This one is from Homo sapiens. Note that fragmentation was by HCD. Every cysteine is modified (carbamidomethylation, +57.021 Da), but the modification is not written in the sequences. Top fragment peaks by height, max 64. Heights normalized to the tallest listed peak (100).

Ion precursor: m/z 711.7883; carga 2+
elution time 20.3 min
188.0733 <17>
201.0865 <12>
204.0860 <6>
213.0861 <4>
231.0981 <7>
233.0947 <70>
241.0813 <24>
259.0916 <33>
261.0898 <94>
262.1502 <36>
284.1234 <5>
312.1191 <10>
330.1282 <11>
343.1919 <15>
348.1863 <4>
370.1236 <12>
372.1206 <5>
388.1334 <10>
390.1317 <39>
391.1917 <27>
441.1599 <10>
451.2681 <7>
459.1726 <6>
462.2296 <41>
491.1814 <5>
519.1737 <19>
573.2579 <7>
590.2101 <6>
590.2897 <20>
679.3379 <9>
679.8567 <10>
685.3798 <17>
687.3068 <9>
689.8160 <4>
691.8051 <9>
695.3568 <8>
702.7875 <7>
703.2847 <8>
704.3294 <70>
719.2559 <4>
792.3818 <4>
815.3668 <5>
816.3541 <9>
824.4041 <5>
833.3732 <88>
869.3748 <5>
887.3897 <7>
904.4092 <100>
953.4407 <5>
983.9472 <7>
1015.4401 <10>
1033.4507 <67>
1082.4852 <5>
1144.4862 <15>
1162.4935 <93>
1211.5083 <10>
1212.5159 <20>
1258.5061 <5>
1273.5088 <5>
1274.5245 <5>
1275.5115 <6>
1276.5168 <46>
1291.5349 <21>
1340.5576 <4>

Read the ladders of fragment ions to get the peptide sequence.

Given a precursor m/z of 711.7883 and a charge of 2+, the neutral mass equals 1421.562 Da.

Series: y; read from: C-terminus; start: water plus a proton (19.018):
y2 262.1502: +243.1324 = a gap that may be D + K, or R + S (this step gives no order)
y3 391.1917: +129.0415 = E
y4 462.2296: +71.0379 = A
y5 590.2897: +128.0601 = Q
y6 704.3294: +114.0397 = N
y7 833.3732: +129.0438 = E
y8 904.4092: +71.0360 = A
y9 1033.4507: +129.0415 = E
y10 1162.4935: +129.0428 = E
y11 1291.5349: +129.0414 = E
From the final y ion to the full peptide (MH+): 131.03 = M

b ladder, starting at 1.007 for a proton, read from the N-terminus:
b2 261.0898: +260.0825 = a gap that may be E + M (this step gives no order)
b3 390.1317: +129.0419 = E
b4 519.1737: +129.0420 = E
b5 590.2101: +71.0364 = A
b6 719.2559: +129.0458 = E

Partial sequence: MEEEAENQAE[243.1324 Da].

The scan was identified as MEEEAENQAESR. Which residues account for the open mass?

Gap 243.1324 -> SR (243.133)
Its calculated mass is 1421.573 Da, and the precursor gives 1421.562.

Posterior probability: 99%
Annotated peaks: 201.0865 [int EA], 231.0981 [int EE-CO], 233.0947 [a2], 241.0813 [int EE-H2O], 259.0916 [int EE], 261.0898 [b2], 262.1502 [y2], 312.1191 [int EEA-H2O], 330.1282 [int EEA], 370.1236 [int EEE-H2O], 372.1206 [b3-H2O], 388.1334 [int EEE], 390.1317 [b3], 391.1917 [y3], 459.1726 [int EEEA], 462.2296 [y4], 491.1814 [a4], 519.1737 [b4], 573.2579 [y5-NH3], 590.2101 [b5], 590.2897 [y5], 687.3068 [y6-NH3], 702.7875 [precursor-H2O^2], 703.2847 [precursor-NH3^2], 704.3294 [y6], 719.2559 [b6], 815.3668 [y7-H2O], 833.3732 [y7], 887.3897 [y8-NH3], 904.4092 [y8], 1015.4401 [y9-H2O], 1033.4507 [y9], 1144.4862 [y10-H2O], 1162.4935 [y10], 1291.5349 [y11]